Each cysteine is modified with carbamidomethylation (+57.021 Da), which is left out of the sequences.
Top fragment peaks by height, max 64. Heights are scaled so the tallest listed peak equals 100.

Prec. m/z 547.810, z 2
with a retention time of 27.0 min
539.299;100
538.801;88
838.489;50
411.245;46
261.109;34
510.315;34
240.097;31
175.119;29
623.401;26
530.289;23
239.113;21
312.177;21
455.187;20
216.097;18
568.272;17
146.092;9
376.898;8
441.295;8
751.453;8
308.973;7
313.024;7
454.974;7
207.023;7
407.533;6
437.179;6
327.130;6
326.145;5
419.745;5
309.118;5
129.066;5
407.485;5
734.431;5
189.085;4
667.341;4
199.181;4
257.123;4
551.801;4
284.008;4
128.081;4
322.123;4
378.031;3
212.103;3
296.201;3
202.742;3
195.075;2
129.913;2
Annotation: 175.12 y1; 216.10 int(QS); 239.11 b2-H2O; 240.10 b2-NH3; 257.12 b2; 312.18 y2; 326.15 b3-H2O; 327.13 b3-NH3; 411.25 y3; 419.75 y7++; 455.19 b4-NH3; 510.32 y4; 538.80 parent-H2O++; 539.30 parent-NH3++; 568.27 b5-NH3; 623.40 y5; 667.34 b6-NH3; 734.43 y6-NH3; 751.45 y6; 838.49 y7
Candidate: QQSQLVVHR (confidence 0.90)
Modified residues: none; Elemental formula: C46H79N17O14; Calculated monoisotopic mass: 1093.5992 Da; Share of listed intensity explained: 75%; Source protein: Zinc finger protein 544 (ZNF544, Q6NX49); Location: 699-707; Taxon: Homo sapiens; Order not fixed by the main ion series: none

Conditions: The sample is from Homo sapiens. The proteins underwent trypsin digestion. Fragmentation = HCD.